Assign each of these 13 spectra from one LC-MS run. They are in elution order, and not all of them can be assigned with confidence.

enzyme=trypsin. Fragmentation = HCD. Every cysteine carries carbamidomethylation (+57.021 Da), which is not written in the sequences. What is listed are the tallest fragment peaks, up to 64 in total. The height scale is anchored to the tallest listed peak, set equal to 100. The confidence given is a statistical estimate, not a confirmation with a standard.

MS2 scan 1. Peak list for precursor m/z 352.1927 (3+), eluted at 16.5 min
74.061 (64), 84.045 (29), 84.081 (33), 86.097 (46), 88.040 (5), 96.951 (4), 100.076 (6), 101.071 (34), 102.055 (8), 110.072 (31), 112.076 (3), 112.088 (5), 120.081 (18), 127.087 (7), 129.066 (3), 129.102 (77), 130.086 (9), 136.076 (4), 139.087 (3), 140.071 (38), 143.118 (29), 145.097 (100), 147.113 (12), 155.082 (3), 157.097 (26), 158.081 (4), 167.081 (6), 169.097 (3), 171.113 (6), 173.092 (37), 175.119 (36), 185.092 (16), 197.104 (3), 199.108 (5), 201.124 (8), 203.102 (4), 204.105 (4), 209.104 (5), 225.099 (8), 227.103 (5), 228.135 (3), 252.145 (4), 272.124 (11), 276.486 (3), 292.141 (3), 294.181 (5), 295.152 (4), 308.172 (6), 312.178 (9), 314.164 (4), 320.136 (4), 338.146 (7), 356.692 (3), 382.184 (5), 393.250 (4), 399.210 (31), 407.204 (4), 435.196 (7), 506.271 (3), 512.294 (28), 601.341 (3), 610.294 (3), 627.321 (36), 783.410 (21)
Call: TAVGVDISHR
Reliability: 99%
Competing matches: none in contention
Intensity explained: 67%
Interpreted peaks:
- y1, 175.119
- y2, 312.178
- y3, 399.210
- y4, 512.294
- y5, 627.321
- y5^2, 314.164
- y7, 783.410
- b2, 173.092
- y2-NH3, 295.152
- y3-NH3, 382.184
- y5-NH3, 610.294
- b2-H2O, 155.082
- a1, 74.061
- a2, 145.097
- int(VG-CO), 129.102
- int(AV-CO), 143.118
- int(VG), 157.097
- int(AV), 171.113
- int(SH-CO), 197.104
- int(IS), 201.124
- int(SH), 225.099
- int(AVG), 228.135
- int(GVD), 272.124
- L/I immonium, 86.097
- D immonium, 88.040
- H immonium, 110.072
- R-NH3 immonium, 112.088

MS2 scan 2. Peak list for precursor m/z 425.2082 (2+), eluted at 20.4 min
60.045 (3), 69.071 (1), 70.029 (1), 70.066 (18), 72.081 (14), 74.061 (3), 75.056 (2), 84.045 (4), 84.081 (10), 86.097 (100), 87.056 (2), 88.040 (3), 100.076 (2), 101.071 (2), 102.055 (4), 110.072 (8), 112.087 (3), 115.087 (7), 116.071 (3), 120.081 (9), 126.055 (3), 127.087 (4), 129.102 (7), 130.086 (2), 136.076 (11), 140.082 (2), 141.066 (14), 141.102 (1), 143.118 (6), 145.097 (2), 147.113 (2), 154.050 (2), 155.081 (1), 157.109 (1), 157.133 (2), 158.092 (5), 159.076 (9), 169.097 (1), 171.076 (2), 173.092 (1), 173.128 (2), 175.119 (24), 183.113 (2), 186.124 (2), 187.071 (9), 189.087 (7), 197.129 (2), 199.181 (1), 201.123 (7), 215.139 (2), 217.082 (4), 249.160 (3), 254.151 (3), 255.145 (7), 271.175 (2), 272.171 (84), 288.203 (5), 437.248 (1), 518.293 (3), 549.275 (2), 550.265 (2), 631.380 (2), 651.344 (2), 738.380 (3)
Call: ADLYN[+0.9840]PR
Reliability: 95%
Competing matches: none in contention
Intensity explained: 60%
Interpreted peaks:
- y1, 175.119
- y2, 272.171
- y4, 550.265
- b2, 187.071
- y1-H2O, 157.109
- y1-NH3, 158.092
- y2-NH3, 255.145
- a2, 159.076
- P immonium, 70.066
- L/I immonium, 86.097
- D immonium, 88.040
- R-NH3 immonium, 112.087
- Y immonium, 136.076

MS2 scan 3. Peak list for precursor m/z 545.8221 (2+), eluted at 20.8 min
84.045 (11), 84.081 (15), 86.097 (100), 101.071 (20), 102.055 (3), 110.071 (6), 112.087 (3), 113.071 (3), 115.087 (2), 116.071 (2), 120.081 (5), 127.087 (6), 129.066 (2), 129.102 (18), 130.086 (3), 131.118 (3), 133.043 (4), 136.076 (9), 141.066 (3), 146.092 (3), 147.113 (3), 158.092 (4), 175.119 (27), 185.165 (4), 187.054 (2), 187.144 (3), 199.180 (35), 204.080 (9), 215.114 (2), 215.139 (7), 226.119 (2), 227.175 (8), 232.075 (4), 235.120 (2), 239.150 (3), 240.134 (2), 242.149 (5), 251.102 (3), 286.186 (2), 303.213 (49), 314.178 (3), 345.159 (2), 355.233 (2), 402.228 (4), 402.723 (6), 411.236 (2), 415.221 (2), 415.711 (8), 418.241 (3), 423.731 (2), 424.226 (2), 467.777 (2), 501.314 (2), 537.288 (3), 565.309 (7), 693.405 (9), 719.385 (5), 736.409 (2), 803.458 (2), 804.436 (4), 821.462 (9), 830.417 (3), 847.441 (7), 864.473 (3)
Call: [+43.0058]-LLQKFDKR
Reliability: 75%
Competing matches: LLQK[+43.0058]FDKR [15%]
Same sequence; the site is what is uncertain.
Interpreted peaks (first sequence):
- y1, 175.119
- y2, 303.213
- y3, 418.241
- y4, 565.309
- y5, 693.405
- y6, 821.462
- y6^2, 411.236
- y7^2, 467.777
- y1-NH3, 158.092
- y2-NH3, 286.186
- y6-H2O, 803.458
- y6-NH3, 804.436
- y6-H2O^2, 402.228
- y6-NH3^2, 402.723
- a1, 129.102
- int(LQ), 242.149
- Q-NH3 immonium, 84.045
- K-NH3 immonium, 84.081
- L/I immonium, 86.097
- Q immonium, 101.071
- R-NH3 immonium, 112.087
- F immonium, 120.081

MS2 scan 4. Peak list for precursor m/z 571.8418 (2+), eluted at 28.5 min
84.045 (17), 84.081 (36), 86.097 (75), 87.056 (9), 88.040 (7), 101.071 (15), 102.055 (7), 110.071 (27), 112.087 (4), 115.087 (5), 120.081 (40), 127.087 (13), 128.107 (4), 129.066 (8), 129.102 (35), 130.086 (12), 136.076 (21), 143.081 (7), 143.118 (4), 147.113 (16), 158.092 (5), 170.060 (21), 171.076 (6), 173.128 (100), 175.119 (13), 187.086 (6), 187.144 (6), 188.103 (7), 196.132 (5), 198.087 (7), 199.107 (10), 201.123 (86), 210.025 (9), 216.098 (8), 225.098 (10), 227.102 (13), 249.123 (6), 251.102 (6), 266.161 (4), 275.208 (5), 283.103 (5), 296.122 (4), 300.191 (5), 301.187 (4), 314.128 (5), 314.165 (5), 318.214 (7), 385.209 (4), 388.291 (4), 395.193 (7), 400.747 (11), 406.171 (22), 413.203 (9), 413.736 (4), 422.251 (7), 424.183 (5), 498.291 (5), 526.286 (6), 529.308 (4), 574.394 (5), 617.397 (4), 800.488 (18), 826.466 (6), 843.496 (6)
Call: TVVPESVLK[+43.0058]K
Reliability: 85%
Competing matches: none in contention
Intensity explained: 52%
Interpreted peaks:
- y1, 147.113
- y2, 318.214
- y5, 617.397
- y7, 843.496
- y7^2, 422.251
- b2, 201.123
- b3, 300.191
- b5, 526.286
- y1-H2O, 129.102
- y1-NH3, 130.086
- y2-NH3, 301.187
- y7-NH3, 826.466
- y7-NH3^2, 413.736
- a2, 173.128
- a5, 498.291
- int(VPES), 413.203
- E-H2O immonium, 84.045
- K-NH3 immonium, 84.081
- L/I immonium, 86.097
- E immonium, 102.055

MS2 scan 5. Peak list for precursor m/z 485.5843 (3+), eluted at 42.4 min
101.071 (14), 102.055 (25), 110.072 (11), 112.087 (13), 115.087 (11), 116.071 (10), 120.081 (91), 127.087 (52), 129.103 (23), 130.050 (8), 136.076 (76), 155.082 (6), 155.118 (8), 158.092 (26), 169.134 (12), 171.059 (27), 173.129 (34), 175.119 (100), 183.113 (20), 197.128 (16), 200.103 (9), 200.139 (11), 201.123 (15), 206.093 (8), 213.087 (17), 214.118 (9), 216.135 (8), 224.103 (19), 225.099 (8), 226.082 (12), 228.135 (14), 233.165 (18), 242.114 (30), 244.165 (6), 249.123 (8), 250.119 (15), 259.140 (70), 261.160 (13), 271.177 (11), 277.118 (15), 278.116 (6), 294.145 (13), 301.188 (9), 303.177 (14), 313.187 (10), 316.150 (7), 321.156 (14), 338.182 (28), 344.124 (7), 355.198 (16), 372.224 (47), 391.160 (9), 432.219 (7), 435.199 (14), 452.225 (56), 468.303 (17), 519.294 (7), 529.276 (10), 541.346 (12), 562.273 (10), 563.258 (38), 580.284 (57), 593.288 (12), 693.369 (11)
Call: SK[+43.0058]IFENLQNYR
Reliability: 80%
Competing matches: [+43.0058]-SKIFENLQNYR [10%]
Same sequence; the site is what is uncertain.
Interpreted peaks (first sequence):
- y1, 175.119
- y2, 338.182
- y3, 452.225
- y4, 580.284
- y5, 693.369
- b2, 259.140
- b3, 372.224
- b4, 519.294
- y1-NH3, 158.092
- y2-NH3, 321.156
- y3-NH3, 435.199
- y4-H2O, 562.273
- y4-NH3, 563.258
- b2-NH3, 242.114
- b3-NH3, 355.198
- int(NL-CO), 200.139
- int(NL), 228.135
- int(IF-CO), 233.165
- int(FE-CO), 249.123
- int(NY-CO), 250.119
- int(IF), 261.160
- int(FE), 277.118
- int(NY), 278.116
- int(FEN), 391.160
- Q immonium, 101.071
- E immonium, 102.055
- R-NH3 immonium, 112.087
- F immonium, 120.081
- Y immonium, 136.076

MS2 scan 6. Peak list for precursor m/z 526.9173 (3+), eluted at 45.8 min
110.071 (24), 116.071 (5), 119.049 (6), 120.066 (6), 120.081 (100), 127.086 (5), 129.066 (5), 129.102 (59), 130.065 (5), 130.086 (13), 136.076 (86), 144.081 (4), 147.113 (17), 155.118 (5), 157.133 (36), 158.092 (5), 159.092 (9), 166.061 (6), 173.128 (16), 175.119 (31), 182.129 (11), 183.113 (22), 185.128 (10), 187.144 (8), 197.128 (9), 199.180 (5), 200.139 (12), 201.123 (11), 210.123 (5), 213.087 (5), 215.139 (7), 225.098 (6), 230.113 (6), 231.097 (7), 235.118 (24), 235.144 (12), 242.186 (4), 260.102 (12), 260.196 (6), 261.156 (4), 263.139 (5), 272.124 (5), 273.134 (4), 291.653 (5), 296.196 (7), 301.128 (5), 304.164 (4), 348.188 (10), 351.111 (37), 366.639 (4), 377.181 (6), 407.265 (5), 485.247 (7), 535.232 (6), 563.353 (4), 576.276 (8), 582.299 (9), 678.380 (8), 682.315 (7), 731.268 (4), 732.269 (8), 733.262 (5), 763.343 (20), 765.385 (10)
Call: [+43.0058]-FCALIDYAPHSNK
Reliability: 90%
Competing matches: none in contention
Intensity explained: 57%
Interpreted peaks:
- y1, 147.113
- y2, 261.156
- y3, 348.188
- y4, 485.247
- y5, 582.299
- y5^2, 291.653
- b2, 351.111
- b4, 535.232
- b6, 763.343
- y1-H2O, 129.102
- y1-NH3, 130.086
- int(AL-CO), 157.133
- int(AL), 185.128
- int(HS), 225.098
- int(PH), 235.118
- H immonium, 110.071
- F immonium, 120.081
- Y immonium, 136.076

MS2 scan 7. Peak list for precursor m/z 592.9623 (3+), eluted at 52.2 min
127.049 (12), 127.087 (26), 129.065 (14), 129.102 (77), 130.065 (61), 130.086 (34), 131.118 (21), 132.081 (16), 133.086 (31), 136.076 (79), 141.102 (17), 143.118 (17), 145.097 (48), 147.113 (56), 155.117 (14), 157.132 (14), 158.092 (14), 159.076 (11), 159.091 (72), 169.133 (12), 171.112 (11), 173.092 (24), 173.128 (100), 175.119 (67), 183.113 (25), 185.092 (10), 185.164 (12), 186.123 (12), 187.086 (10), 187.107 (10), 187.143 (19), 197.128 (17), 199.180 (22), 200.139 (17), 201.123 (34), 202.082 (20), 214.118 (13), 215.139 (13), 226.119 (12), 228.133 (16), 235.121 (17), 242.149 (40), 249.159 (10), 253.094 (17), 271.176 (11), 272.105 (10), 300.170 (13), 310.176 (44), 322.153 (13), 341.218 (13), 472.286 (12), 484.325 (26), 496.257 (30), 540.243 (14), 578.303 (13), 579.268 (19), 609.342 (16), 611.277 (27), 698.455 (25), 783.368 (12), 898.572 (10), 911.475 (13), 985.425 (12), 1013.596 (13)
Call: SSLHDAWASNVIWYK
Reliability: 90%
Competing matches: none in contention
Intensity explained: 29%
Interpreted peaks:
- y1, 147.113
- y2, 310.176
- y3, 496.257
- y4, 609.342
- b5, 540.243
- b6, 611.277
- y1-H2O, 129.102
- y1-NH3, 130.086
- Y immonium, 136.076
- W immonium, 159.091

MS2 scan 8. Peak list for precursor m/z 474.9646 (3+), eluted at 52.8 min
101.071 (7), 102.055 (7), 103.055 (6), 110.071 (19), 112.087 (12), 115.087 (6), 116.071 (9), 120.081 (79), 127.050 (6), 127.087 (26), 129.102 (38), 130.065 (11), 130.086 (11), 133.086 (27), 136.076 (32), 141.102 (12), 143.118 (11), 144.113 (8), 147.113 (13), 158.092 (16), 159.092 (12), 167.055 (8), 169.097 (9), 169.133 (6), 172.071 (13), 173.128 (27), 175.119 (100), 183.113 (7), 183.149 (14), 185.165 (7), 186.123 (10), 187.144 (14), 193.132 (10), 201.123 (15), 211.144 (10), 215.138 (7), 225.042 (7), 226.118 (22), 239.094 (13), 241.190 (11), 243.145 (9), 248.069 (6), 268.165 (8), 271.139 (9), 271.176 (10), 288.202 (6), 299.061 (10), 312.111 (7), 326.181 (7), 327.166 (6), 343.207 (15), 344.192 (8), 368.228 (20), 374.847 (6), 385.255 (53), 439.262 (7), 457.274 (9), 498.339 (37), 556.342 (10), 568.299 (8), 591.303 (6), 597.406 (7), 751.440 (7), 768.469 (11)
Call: [+43.0058]-KATLVVGNVLPLR
Reliability: 50%
Competing matches: K[+43.0058]ATLVVGNVLPLR [30%]; [+43.0058]-KATLVVGNVLPIR [5%]
Interpreted peaks (first sequence):
- y1, 175.119
- y2, 288.202
- y3, 385.255
- y3^2, 193.132
- y4, 498.339
- y5, 597.406
- y7, 768.469
- b2, 243.145
- b3, 344.192
- b4, 457.274
- b5, 556.342
- y1-NH3, 158.092
- y2-NH3, 271.176
- y3-NH3, 368.228
- y7-NH3, 751.440
- b2-NH3, 226.118
- b3-H2O, 326.181
- b3-NH3, 327.166
- b4-H2O, 439.262
- a1, 144.113
- int(VGN), 271.139
- R-NH3 immonium, 112.087

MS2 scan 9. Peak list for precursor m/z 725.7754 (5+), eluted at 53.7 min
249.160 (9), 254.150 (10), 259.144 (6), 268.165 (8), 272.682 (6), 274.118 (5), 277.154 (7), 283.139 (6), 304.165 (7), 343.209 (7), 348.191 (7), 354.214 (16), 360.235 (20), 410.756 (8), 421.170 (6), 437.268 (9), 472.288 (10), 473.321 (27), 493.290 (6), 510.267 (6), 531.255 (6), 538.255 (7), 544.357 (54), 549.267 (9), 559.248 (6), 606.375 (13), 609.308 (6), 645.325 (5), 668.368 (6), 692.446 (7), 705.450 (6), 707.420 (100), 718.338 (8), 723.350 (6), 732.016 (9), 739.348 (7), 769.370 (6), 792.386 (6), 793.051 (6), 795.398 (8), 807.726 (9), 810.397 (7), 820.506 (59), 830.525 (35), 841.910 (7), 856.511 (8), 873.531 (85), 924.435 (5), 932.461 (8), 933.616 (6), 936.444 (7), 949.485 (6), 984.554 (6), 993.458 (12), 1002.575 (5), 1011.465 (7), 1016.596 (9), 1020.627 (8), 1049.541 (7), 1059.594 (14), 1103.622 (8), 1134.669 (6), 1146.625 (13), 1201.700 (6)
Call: LSAEHGSLHK[+43.0058]NAM[+15.9949]FVPHYNLNANSIIYALKGR
Reliability: 35%
Competing matches: none in contention
Interpreted peaks:
- y3, 360.235
- y4, 473.321
- y5, 544.357
- y5^2, 272.682
- y6, 707.420
- y6^2, 354.214
- y7, 820.506
- y7^2, 410.756
- y9, 1020.627
- y10, 1134.669
- b5, 538.255
- b8, 795.398
- b9, 932.461
- b11^2, 609.308
- b13^2, 718.338
- b20^3, 769.370
- y3-NH3, 343.209
- b3-H2O, 254.150
- a5, 510.267
- int(IY-CO), 249.160
- int(IY), 277.154
- int(IYA), 348.191
- int(PHYNLN), 739.348

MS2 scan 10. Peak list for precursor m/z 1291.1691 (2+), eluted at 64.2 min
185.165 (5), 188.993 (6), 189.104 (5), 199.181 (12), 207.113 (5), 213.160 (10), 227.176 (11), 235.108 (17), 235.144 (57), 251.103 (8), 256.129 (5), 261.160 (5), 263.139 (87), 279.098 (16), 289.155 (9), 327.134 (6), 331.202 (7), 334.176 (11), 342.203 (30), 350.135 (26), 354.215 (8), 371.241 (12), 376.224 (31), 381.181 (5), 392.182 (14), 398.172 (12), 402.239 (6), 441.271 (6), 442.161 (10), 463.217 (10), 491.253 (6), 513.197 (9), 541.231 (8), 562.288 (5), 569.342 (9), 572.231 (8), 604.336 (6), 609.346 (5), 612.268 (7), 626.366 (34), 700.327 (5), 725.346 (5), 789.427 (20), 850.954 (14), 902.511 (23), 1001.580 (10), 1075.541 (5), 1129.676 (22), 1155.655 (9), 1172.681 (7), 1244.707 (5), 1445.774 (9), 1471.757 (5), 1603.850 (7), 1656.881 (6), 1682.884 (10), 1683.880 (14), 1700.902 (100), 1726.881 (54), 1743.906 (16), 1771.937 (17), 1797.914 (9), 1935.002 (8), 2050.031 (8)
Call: none found

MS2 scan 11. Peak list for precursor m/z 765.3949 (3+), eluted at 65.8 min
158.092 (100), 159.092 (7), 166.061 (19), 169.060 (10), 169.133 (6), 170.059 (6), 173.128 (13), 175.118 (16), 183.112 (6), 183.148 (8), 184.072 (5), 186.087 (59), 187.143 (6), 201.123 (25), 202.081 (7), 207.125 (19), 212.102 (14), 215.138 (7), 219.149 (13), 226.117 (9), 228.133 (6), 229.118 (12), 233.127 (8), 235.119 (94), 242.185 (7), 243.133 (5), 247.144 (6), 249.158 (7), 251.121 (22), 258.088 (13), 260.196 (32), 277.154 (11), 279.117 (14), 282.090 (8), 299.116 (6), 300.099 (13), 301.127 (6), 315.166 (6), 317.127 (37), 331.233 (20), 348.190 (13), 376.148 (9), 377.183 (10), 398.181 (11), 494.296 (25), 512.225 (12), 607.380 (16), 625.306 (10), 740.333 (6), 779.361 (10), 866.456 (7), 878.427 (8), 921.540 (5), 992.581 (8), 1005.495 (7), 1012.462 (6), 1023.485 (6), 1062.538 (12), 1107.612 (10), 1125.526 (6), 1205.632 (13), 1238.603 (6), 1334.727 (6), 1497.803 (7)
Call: NAMFVPHYNLN[+0.9840]ANSIIYALK
Reliability: 45%
Competing matches: NAMFVPHYNLN[+0.9840]ANSILYALK [45%]; NAMFVPHYN[+0.9840]LNANSIIYALK [10%]
Interpreted peaks (first sequence):
- y2, 260.196
- y3, 331.233
- y4, 494.296
- y5, 607.380
- y8, 921.540
- y9, 992.581
- y10, 1107.612
- y12, 1334.727
- y13, 1497.803
- y15^2, 866.456
- b2, 186.087
- b3, 317.127
- y2-H2O, 242.185
- b2-NH3, 169.060
- b3-H2O, 299.116
- b3-NH3, 300.099
- b7-H2O, 779.361
- a2, 158.092
- int(SI-CO), 173.128
- int(SI-H2O), 183.112
- int(NS-H2O), 184.072
- int(SI), 201.123
- int(NS), 202.081
- int(PH-CO), 207.125
- int(FV-CO), 219.149
- int(NL), 228.133
- int(LN[+0.9840]), 229.118
- int(PH), 235.119
- int(FV), 247.144
- int(IY-CO), 249.158
- int(MF-CO), 251.121
- int(IY), 277.154
- int(MF), 279.117
- int(HY), 301.127
- int(NSI), 315.166
- int(IYA), 348.190
- int(PHY), 398.181
- int(PHYN), 512.225
- int(PHYNL), 625.306
- int(PHYNLN[+0.9840]), 740.333

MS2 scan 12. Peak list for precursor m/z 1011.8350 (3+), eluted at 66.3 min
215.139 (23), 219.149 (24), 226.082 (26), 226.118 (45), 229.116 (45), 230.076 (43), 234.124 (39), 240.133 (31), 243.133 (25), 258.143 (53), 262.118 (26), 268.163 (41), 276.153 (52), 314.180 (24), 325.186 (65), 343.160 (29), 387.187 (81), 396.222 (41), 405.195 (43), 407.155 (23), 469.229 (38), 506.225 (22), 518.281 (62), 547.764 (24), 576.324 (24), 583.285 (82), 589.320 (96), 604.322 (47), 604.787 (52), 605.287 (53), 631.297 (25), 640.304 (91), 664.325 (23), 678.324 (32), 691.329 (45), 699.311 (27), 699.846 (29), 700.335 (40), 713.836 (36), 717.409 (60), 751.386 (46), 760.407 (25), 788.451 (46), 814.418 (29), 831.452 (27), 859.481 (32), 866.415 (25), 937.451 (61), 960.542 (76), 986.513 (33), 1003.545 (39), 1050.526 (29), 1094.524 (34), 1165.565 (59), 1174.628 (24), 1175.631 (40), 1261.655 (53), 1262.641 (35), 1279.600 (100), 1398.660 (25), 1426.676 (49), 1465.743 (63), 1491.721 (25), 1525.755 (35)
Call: none found

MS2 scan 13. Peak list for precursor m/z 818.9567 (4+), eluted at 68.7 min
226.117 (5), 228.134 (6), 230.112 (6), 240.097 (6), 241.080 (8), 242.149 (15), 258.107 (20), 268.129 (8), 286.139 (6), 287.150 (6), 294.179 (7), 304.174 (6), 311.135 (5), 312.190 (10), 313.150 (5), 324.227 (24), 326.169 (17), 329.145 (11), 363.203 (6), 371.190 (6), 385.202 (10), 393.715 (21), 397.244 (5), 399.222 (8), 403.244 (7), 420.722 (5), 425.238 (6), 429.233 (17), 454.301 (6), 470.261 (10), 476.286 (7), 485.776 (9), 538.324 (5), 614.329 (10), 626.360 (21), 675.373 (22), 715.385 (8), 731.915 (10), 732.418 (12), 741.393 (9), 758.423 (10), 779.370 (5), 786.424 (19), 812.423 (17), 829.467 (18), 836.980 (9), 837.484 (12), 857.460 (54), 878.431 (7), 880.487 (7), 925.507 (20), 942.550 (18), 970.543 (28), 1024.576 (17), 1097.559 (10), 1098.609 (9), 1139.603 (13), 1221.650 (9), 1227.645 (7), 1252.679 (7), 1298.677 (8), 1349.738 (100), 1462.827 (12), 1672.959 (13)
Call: FRVPTNAALQEALSTPILPLDVLADRPPEK selected as M+1
Reliability: 99%
Competing matches: none in contention
Intensity explained: 89%
Interpreted peaks:
- y4, 470.261
- y5, 626.360
- y6, 741.393
- y7, 812.423
- y8, 925.507
- y9, 1024.576
- y10, 1139.603
- y11, 1252.679
- y12, 1349.738
- y12^2, 675.373
- y13, 1462.827
- y13^2, 731.915
- y15, 1672.959
- y15^2, 836.980
- y23^3, 829.467
- b2, 304.174
- b3, 403.244
- b6, 715.385
- b7, 786.424
- b7^2, 393.715
- b8, 857.460
- b8^2, 429.233
- b9, 970.543
- b9^2, 485.776
- b10, 1098.609
- b11, 1227.645
- b11^2, 614.329
- b12, 1298.677
- b2-NH3, 287.150
- b7-NH3^2, 385.202
- b8-NH3^2, 420.722
- a9, 942.550
- int(QE-CO), 230.112
- int(QE-H2O), 240.097
- int(LQ), 242.149
- int(QE), 258.107
- int(STP-H2O), 268.129
- int(STP), 286.139
- int(TPI-H2O), 294.179
- int(QEA-H2O), 311.135
- int(TPI), 312.190
- int(PTN), 313.150
- int(PIL), 324.227
- int(PLD), 326.169
- int(QEA), 329.145
- int(LQE), 371.190
- int(LSTP), 399.222
- int(PLDV), 425.238
- int(PLDVL), 538.324
- y13^2 13C, 732.418
- y15^2 13C, 837.484